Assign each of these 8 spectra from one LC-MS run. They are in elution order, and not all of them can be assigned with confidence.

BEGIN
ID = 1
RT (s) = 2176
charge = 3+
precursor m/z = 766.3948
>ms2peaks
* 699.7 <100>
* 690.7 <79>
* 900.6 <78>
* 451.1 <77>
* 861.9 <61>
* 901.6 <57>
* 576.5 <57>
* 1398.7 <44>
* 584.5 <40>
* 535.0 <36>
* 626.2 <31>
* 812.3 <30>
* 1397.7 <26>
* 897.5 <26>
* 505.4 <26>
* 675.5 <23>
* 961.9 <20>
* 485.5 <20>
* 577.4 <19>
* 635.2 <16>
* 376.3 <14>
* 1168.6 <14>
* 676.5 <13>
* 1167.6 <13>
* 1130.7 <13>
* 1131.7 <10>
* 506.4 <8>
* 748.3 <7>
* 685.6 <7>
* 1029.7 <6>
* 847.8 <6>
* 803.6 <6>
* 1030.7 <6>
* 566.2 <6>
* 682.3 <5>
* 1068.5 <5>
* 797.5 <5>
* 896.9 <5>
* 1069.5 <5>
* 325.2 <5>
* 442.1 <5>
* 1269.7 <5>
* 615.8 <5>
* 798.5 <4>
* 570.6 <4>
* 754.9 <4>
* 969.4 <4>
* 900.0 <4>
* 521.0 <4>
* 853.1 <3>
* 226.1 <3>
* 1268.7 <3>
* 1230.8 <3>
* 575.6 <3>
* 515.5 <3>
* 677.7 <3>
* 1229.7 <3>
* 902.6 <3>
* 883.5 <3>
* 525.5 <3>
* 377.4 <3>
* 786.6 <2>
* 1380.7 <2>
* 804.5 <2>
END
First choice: [TMT6plex]-GHEEN[Deamidated]GDVVTEPQVAEK[TMT6plex] (0.98)
Peaks accounted for: 376.3 -> y1; 377.4 -> y1 isotope; 451.1 -> y6++; 485.5 -> b7++; 505.4 -> y2; 506.4 -> y2 isotope; 515.5 -> y7++; 525.5 -> a3; 535.0 -> b8++; 566.2 -> y8++; 576.5 -> y3; 577.4 -> y3 isotope; 584.5 -> b9++; 626.2 -> b10-H2O++; 635.2 -> b10++; 675.5 -> y4; 676.5 -> y4 isotope; 682.3 -> b4; 699.7 -> b11++; 786.6 -> y5-NH3; 797.5 -> b5; 803.6 -> y5; 804.5 -> y5 isotope; 812.3 -> b13++; 861.9 -> b14++; 883.5 -> y6-NH3; 896.9 -> b15++; 900.6 -> y6; 901.6 -> y6 isotope; 961.9 -> b16++; 969.4 -> b7; 1029.7 -> y7; 1068.5 -> b8; 1130.7 -> y8; 1131.7 -> y8 isotope; 1167.6 -> b9; 1229.7 -> y9; 1268.7 -> b10; 1380.7 -> b11-NH3; 1397.7 -> b11

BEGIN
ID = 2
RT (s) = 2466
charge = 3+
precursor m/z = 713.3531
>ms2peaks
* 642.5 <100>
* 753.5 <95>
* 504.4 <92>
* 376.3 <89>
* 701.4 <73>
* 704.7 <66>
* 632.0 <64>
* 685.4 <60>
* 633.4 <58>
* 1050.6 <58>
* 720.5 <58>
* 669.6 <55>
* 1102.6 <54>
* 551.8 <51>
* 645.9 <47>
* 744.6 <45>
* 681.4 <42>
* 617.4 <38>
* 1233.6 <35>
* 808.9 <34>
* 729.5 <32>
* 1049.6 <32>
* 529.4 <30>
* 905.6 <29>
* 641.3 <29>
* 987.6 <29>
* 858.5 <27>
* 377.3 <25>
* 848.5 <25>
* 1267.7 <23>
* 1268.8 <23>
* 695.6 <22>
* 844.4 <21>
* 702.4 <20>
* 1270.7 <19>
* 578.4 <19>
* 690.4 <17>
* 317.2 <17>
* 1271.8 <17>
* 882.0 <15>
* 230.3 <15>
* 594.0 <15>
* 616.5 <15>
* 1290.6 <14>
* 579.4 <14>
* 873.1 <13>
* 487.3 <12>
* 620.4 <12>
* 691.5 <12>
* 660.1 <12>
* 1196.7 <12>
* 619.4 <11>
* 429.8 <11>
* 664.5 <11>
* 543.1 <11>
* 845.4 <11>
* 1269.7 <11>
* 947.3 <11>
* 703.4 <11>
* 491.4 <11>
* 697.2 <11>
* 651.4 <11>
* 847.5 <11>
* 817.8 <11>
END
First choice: [TMT6plex]-SGQNLEEDMGQSEQK[TMT6plex] (0.99)
Peaks accounted for: 317.2 -> b1; 376.3 -> y1; 377.3 -> y1 isotope; 429.8 -> b6++; 487.3 -> y2-NH3; 504.4 -> y2; 551.8 -> b8++; 616.5 -> b4; 617.4 -> b9++; 633.4 -> y3; 641.3 -> y9++; 645.9 -> b10++; 720.5 -> y4; 729.5 -> b5; 744.6 -> b12-H2O++; 753.5 -> b12++; 808.9 -> b13-H2O++; 817.8 -> b13++; 848.5 -> y5; 858.5 -> b6; 873.1 -> b14-H2O++; 882.0 -> b14++; 905.6 -> y6; 987.6 -> b7; 1102.6 -> b8; 1233.6 -> b9; 1290.6 -> b10

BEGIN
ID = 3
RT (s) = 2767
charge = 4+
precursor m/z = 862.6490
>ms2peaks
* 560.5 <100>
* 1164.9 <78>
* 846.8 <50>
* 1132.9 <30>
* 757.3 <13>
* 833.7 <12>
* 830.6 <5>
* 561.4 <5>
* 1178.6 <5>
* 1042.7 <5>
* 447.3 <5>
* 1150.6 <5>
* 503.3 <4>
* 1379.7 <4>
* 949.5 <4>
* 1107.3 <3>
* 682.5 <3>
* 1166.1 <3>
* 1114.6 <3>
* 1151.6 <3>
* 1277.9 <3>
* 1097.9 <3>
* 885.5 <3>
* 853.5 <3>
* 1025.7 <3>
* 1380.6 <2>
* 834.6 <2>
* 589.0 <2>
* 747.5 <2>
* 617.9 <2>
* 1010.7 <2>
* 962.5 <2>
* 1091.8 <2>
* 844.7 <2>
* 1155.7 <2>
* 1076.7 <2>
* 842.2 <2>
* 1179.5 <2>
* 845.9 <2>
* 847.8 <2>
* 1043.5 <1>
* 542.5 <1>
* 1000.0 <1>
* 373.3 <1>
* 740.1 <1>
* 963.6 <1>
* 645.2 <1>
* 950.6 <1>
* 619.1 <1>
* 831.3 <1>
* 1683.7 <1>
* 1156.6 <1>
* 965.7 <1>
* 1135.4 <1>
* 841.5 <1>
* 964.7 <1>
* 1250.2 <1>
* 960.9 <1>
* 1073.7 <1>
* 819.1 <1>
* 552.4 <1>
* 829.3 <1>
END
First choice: [TMT6plex]-GTDM[Oxidation]LADGGDGGEFDREDEDPEYK[TMT6plex]PTR at M+1 (0.90)
Peaks accounted for: 447.3 -> y5++; 503.3 -> b3; 560.5 -> y7++; 682.5 -> y9++; 757.3 -> y17+++; 833.7 -> y20+++ or b15-H2O++; 949.5 -> b7; 950.6 -> b7 isotope; 1025.7 -> b24+++; 1042.7 -> b18++; 1150.6 -> a10; 1164.9 -> b20++; 1178.6 -> b10; 1179.5 -> b10 isotope; 1277.9 -> b22++

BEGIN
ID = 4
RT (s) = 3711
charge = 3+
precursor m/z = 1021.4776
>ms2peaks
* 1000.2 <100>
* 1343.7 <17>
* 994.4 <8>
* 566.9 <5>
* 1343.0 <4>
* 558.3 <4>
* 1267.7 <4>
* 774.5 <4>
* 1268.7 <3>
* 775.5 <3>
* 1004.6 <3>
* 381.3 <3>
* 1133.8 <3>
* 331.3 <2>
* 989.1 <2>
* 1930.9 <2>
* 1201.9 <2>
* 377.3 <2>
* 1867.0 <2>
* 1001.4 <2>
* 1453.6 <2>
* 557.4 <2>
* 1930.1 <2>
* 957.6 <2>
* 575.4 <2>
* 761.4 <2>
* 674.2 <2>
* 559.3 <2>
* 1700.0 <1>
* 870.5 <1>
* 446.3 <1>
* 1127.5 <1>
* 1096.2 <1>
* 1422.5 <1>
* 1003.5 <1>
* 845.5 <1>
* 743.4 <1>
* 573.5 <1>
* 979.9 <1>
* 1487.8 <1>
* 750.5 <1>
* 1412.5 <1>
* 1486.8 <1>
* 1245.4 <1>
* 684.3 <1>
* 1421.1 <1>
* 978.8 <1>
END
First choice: [TMT6plex]-M[Oxidation]PVSPISQGASWAQEDQQDADEDRR at M+1 (0.99)
Peaks accounted for: 331.3 -> y2; 377.3 -> b1; 381.3 -> y6++; 557.4 -> y4-H2O; 558.3 -> y4-NH3; 559.3 -> y4-NH3 isotope; 566.9 -> y9++; 575.4 -> y4; 761.4 -> y6; 957.6 -> b7; 989.1 -> y17++; 1004.6 -> y8; 1201.9 -> y21++; 1343.0 -> y24++; 1486.8 -> b12; 1487.8 -> b12 isotope

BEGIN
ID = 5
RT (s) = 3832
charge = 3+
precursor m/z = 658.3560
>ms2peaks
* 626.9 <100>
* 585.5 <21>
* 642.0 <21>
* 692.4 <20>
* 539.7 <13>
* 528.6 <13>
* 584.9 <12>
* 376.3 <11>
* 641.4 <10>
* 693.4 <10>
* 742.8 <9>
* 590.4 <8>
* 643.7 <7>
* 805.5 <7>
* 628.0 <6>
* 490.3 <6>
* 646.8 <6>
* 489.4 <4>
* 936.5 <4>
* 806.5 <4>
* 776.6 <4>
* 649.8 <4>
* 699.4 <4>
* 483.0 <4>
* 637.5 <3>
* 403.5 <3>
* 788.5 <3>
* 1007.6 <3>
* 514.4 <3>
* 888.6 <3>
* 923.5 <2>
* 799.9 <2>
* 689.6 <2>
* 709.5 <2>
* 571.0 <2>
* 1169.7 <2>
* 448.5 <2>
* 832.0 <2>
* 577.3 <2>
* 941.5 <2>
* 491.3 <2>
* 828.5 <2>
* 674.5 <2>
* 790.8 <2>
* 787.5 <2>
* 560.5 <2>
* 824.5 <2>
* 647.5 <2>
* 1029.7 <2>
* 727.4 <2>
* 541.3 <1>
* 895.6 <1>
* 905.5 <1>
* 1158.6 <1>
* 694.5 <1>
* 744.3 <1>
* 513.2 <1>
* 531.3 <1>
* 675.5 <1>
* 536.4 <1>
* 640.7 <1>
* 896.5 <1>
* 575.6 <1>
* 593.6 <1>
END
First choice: [TMT6plex]-HTLDGAAC[Carbamidomethyl]LLN[Deamidated]SNK[TMT6plex] (0.85); alternatively [TMT6plex]-HTLDGAAC[Carbamidomethyl]LLNSN[Deamidated]K[TMT6plex] (0.10)
Peaks accounted for (best match): 376.3 -> y1; 403.5 -> y5++; 448.5 -> b7++; 490.3 -> y2; 491.3 -> y2 isotope; 528.6 -> b8++; 539.7 -> y7++; 584.9 -> b9++; 641.4 -> b10++; 692.4 -> y4; 693.4 -> y4 isotope; 742.8 -> b12++; 788.5 -> y5-NH3; 805.5 -> y5

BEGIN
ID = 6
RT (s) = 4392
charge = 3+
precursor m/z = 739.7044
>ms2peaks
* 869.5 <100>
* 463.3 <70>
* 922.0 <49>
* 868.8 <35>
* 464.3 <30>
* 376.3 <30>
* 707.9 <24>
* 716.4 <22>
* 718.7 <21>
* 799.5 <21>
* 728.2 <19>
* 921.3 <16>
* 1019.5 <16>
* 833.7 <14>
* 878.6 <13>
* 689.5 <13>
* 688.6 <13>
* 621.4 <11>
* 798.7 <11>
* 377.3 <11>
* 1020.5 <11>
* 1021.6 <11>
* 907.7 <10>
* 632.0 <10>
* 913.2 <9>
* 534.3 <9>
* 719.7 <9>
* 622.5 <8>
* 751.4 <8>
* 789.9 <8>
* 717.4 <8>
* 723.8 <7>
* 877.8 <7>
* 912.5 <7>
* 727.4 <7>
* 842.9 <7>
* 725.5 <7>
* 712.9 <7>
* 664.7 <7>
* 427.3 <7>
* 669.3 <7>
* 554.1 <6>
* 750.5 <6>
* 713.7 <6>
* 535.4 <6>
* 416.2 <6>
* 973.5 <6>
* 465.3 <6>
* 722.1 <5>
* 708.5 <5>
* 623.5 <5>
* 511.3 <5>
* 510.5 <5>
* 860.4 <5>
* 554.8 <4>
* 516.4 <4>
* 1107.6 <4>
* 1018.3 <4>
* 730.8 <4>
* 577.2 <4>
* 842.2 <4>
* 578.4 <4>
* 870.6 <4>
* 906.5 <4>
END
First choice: [TMT6plex]-SVSC[Carbamidomethyl]DGALSSC[Carbamidomethyl]IESASK[TMT6plex] at M+1 (0.99)
Peaks accounted for: 376.3 -> y1; 416.2 -> b2; 463.3 -> y2; 464.3 -> y2 isotope; 510.5 -> b8++; 516.4 -> y3-H2O; 534.3 -> y3; 621.4 -> y4; 750.5 -> y5; 798.7 -> b13++; 906.5 -> b7; 921.3 -> b16++; 1019.5 -> b8; 1020.5 -> b8 isotope

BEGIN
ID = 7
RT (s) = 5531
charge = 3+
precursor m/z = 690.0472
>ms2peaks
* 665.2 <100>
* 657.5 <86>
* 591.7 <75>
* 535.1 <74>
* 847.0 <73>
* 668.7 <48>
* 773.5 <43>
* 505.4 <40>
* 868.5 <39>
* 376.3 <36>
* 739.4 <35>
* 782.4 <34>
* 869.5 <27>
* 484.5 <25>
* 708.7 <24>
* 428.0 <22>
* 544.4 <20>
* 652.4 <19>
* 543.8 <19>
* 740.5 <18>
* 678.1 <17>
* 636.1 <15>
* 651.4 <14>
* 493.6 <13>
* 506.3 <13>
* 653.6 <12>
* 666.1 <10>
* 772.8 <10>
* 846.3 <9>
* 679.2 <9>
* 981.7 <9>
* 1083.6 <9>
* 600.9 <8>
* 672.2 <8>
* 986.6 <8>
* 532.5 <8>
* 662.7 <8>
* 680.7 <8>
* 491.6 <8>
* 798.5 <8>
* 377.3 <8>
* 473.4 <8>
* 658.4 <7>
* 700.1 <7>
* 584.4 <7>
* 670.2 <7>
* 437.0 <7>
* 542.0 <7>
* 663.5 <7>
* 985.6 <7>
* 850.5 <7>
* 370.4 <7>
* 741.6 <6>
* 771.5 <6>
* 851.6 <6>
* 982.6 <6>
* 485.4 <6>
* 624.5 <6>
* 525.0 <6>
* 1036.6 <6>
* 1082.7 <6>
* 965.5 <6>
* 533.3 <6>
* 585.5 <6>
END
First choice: [TMT6plex]-SHAVFTITIESM[Oxidation]EK[TMT6plex] at M+1 (0.99)
Peaks accounted for: 370.4 -> y4++; 376.3 -> y1; 377.3 -> y1 isotope; 484.5 -> b7-H2O++; 493.6 -> b7++; 505.4 -> y2; 506.3 -> y2 isotope; 535.1 -> b8-H2O++; 542.0 -> y7++; 543.8 -> b8++; 624.5 -> b4; 652.4 -> y3; 665.2 -> b10++; 708.7 -> b11++; 739.4 -> y4; 740.5 -> y4 isotope; 771.5 -> b5; 782.4 -> b12++; 798.5 -> y12-H2O++; 850.5 -> y5-H2O; 868.5 -> y5; 869.5 -> y5 isotope; 981.7 -> y6; 982.6 -> y6 isotope; 985.6 -> b7; 1082.7 -> y7

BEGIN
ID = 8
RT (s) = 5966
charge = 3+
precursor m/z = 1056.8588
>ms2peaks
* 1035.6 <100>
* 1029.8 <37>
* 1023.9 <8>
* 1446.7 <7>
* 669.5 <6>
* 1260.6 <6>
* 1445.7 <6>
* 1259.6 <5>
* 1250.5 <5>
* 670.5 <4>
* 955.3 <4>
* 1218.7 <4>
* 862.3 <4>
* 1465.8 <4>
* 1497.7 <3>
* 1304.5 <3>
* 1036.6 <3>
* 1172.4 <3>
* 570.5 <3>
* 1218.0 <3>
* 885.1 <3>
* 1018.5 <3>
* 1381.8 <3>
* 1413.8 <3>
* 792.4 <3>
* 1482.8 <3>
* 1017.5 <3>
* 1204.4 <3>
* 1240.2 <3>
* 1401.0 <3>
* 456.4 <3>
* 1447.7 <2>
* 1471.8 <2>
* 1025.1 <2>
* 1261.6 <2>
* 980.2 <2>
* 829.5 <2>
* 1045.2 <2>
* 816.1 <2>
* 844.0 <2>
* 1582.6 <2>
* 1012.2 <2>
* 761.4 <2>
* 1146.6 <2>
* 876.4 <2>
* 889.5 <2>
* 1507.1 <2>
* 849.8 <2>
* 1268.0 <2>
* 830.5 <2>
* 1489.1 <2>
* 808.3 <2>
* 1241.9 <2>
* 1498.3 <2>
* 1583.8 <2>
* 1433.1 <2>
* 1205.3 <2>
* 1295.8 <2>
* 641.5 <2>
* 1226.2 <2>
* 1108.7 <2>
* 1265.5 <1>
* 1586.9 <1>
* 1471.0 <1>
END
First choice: [TMT6plex]-ILNVPM[Oxidation]SSQLAANHWNQQQAEQEER at M+2 (0.30); alternatively [TMT6plex]-ILNVPM[Oxidation]SSQLAAN[Deamidated]HWNQQQAEQEER at M+1 (0.15); alternatively [TMT6plex]-ILNVPM[Oxidation]SSQLAANHWN[Deamidated]QQQAEQEER at M+1 (0.15); alternatively [TMT6plex]-ILNVPM[Oxidation]SSQLAANHWNQQ[Deamidated]QAEQEER at M+1 (0.10)
Peaks accounted for (best match): 456.4 -> b2; 570.5 -> b3; 669.5 -> b4; 1017.5 -> y8; 1259.6 -> y10; 1381.8 -> b11-H2O; 1445.7 -> y11; 1582.6 -> y12; 1583.8 -> y12 isotope

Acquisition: Sample from Homo sapiens. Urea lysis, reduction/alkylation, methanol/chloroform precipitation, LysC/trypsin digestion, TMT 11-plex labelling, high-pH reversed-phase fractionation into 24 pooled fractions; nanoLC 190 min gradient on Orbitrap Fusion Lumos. Sample details: run type: fraction series; strain: Jurkat; material: cells; health: T-cell acute lymphoblastic leukemia cell line; time: 4 hours; tmt channels: vehicle (DMSO) x3, ALV1 1 µM, ALV2 1 µM; fraction: 11. Proteins were digested with trypsin. Mass spectrometer: Orbitrap Fusion Lumos. Fragmentation method: CID. Fragment tolerance: 0.5 m/z.